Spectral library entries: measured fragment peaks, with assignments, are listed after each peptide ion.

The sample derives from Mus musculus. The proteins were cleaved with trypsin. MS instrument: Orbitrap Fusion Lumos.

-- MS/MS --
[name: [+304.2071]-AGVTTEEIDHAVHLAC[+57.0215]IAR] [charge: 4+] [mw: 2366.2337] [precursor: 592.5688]
|peak|m/e|RA|annotation|
|---|---|---|---|
|1|102.055|235|Imm-E|
|2|110.072|999|Imm-H|
|3|120.081|58||
|4|136.076|112||
|5|152.039|49||
|6|156.078|64||
|7|159.077|52||
|8|167.082|49||
|9|175.121|215|y1|
|10|179.035|56||
|11|185.092|88|TT-18 internal|
|12|203.105|94|TT internal|
|13|209.105|71|HA internal|
|14|213.088|84|TE-18 internal|
|15|225.100|52|DH-28 internal|
|16|230.172|104||
|17|231.100|103|TE internal|
|18|251.155|69||
|19|253.096|161|DH internal|
|20|285.011|134||
|21|299.063|85||
|22|305.216|100|whole tag|
|23|317.201|65||
|24|323.228|72||
|25|324.132|143|DHA internal|
|26|345.162|64|LAC[+57.0215] internal|
|27|349.713|120||
|28|355.072|164||
|29|358.718|74||
|30|360.140|57|TEE internal|
|31|376.157|71||
|32|376.254|160|b1|
|33|433.275|926|b2|
|34|451.321|112||
|35|480.960|51||
|36|481.317|57||
|37|504.345|215|a3|
|38|519.273|160|y4|
|39|532.344|560|b3|
|40|566.265|63||
|41|574.316|67|y10(2+)|
|42|590.308|375|y5|
|43|615.384|135|b4-18|
|44|631.821|54|y11(2+)|
|45|633.387|222|b4|
|46|644.390|139||
|47|652.328|54||
|48|665.349|65||
|49|703.399|313|y6|
|50|714.877|94|b11(2+)|
|51|716.428|99|b5-18|
|52|744.390|63|y13-17(2+)|
|53|819.443|61||
|54|840.455|526|y7|
|55|939.526|306|y8|
|56|941.536|68||
|57|1010.558|313|y9|
|58|1028.558|55||
|59|1148.631|68||
|60|1220.643|86|b9|
|61|1262.672|56|y11|
|62|1263.640|78||
|63|1752.837|59||
|64|2345.467|54||
Estimated confidence: confident, 99%

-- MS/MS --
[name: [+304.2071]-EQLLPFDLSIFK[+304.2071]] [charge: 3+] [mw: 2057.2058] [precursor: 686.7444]
|peak|m/e|RA|annotation|
|---|---|---|---|
|1|101.071|58|Imm-Q|
|2|102.056|34|Imm-E|
|3|120.081|105|Imm-F|
|4|136.076|50||
|5|169.135|25||
|6|173.129|56|LS-28 internal|
|7|175.120|40||
|8|201.125|52|LS internal|
|9|217.135|183|PF-28 internal|
|10|230.171|114||
|11|240.100|44||
|12|245.130|99|PF internal|
|13|258.108|35||
|14|263.104|25|FD internal|
|15|281.664|34||
|16|288.172|33||
|17|298.142|26||
|18|305.216|56|whole tag|
|19|338.181|54||
|20|360.157|584|PFD internal|
|21|388.290|24||
|22|412.151|59||
|23|418.302|30||
|24|419.259|104||
|25|434.258|166|b1|
|26|445.256|26||
|27|451.324|362|y1|
|28|452.739|29||
|29|473.244|55|LPFD internal|
|30|489.337|24||
|31|504.345|37||
|32|532.345|227||
|33|534.327|53|a2|
|34|538.352|27||
|35|542.264|60||
|36|560.268|26||
|37|561.322|33||
|38|562.318|573|b2|
|39|597.387|25||
|40|598.391|733|y2|
|41|645.429|132||
|42|647.409|187|a3|
|43|674.406|64||
|44|675.402|999|b3|
|45|711.475|144|y3|
|46|758.348|63||
|47|760.495|131|a4|
|48|774.472|83||
|49|777.441|28||
|50|778.435|30||
|51|787.482|47||
|52|788.487|962|b4|
|53|798.506|135|y4|
|54|871.439|36||
|55|872.440|42||
|56|902.532|53||
|57|903.539|57||
|58|904.477|76||
|59|911.595|29|y5|
|60|1017.570|29||
|61|1041.548|62||
|62|1042.543|109||
|63|1147.634|75|b7|
|64|1329.744|26|b9-18|
Estimated confidence: confident, 99%